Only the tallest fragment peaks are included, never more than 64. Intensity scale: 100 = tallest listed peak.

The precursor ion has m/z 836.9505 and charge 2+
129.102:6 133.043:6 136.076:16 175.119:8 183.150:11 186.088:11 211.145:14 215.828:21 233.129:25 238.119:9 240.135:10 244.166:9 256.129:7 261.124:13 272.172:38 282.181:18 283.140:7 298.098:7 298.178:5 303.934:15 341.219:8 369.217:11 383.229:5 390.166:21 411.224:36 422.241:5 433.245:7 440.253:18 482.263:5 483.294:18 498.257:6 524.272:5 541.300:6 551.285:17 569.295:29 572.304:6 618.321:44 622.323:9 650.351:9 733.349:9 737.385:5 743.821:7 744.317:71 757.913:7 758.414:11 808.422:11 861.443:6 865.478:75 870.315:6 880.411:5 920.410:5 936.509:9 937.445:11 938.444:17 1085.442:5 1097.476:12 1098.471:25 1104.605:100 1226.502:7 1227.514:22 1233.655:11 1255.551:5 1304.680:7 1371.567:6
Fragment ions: y1-H2O (129.102), b3-H2O (238.119), int PAA (240.135), y2 (244.166), b3 (256.129), int PLA (282.181), y3-NH3 (298.178), a4 (341.219), b4 (369.217), int PLAE (411.224), b5-H2O (422.241), y9^2 (433.245), b5 (440.253), y5 (483.294), a6 (541.300), b6-H2O (551.285), b6 (569.295), b8 (737.385), y16^2 (757.913), y16^2 13C (758.414), b9 (808.422), y9 (865.478), y10 (936.509), y12 (1104.605), y13 (1233.655), y14 (1304.680)
Putative peptide: ASPLAEPAAPPSTPAAPK
Confidence in the match: 0.99
Molecular formula: C75H121N19O24; Theoretical neutral mass: 1671.8832 Da; Precursor error: +1.9 ppm; Bond coverage: 9 of 17; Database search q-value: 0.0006; Protein: Reticulon-4 (Rtn4, Q99P72); Residues the ladder does not order: A1-S2, P7-A8, P10-T13, P14-A16, P17-K18

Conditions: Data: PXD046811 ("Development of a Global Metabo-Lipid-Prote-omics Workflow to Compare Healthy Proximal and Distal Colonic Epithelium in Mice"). Sampled organism(s): Mus musculus. The sample: genotype: wild type; health: healthy. Proteins were digested with trypsin. The instrument in this experiment was Q Exactive HF-X; ions were fragmented by HCD.